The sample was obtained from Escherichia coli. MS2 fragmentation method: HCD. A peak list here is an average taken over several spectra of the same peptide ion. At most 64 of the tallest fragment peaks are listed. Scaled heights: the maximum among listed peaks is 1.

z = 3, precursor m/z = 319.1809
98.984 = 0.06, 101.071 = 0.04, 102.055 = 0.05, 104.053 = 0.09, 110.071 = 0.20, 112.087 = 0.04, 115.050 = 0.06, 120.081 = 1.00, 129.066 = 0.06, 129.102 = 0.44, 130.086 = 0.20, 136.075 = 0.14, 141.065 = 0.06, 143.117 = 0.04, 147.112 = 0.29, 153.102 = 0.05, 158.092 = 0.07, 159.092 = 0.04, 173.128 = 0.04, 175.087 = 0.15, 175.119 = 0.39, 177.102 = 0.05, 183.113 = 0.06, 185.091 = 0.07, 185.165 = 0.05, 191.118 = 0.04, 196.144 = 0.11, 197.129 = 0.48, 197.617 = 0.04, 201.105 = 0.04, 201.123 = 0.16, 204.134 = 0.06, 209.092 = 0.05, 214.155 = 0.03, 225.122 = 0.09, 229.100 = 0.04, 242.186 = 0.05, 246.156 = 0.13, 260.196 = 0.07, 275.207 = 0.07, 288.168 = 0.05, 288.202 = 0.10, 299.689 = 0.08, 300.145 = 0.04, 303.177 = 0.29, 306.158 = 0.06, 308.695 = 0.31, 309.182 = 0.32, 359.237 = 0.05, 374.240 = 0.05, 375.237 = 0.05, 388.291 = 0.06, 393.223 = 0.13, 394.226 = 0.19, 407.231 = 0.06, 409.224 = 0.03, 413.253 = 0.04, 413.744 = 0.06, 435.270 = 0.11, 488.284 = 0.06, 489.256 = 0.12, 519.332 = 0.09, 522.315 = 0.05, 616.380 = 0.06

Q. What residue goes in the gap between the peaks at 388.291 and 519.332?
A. The peaks are 131.041 apart, matching methionine (M) with residue mass 131.040.

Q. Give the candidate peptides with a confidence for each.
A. E[Glu->pyro-Glu]LDPMIKK, probability 99%

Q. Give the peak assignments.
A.
y1 147.112
y2 275.207
y3 388.291
y4 519.332
y5 616.380
y5²⁺ 308.695
b2 225.122
y1-H2O 129.102
y1-NH3 130.086
y7-H2O²⁺ 413.744
a2 197.129
immonium M 104.053

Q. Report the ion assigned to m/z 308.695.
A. At m/z 308.695: y5²⁺, corresponding to the last 5 residues (PMIKK), charge 2+.

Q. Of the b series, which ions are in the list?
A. b2.

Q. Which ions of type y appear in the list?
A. y1, y2, y3, y4 and y5.

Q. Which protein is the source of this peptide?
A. Formate acetyltransferase 1 (pflB, P09373), residues 129 to 136.